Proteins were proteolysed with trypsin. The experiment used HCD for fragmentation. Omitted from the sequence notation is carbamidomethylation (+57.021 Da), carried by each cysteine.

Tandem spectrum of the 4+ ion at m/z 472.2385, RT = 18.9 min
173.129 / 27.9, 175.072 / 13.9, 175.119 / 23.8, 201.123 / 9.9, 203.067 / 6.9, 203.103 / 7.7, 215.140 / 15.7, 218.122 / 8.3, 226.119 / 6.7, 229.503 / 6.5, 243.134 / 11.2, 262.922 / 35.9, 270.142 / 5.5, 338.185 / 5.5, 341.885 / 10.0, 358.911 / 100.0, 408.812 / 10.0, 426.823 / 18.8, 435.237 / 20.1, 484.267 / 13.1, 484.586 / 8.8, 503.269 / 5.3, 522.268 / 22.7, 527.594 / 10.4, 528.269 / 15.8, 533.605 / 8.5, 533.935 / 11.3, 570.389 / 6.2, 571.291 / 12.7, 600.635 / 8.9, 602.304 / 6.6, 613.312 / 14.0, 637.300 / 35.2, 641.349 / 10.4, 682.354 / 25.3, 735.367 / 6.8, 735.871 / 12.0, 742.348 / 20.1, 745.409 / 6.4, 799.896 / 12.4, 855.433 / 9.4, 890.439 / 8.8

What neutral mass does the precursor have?
1884.925 Da, obtained as 4 × (m/z − 1.00728).

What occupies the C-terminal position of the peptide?
R (arginine).

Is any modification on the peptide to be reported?
Negative.

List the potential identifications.
SSLEEDKNKIEEATHR (prob. 99%)

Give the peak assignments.
b2: 175.072
y1: 175.119
b3-H2O: 270.142
y4: 484.267
y13+++: 533.605
y13+++ isotope: 533.935
y14+++: 571.291
y5: 613.312
y12++: 735.367
y12++ isotope: 735.871
y6: 742.348
y13++: 799.896
y7: 855.433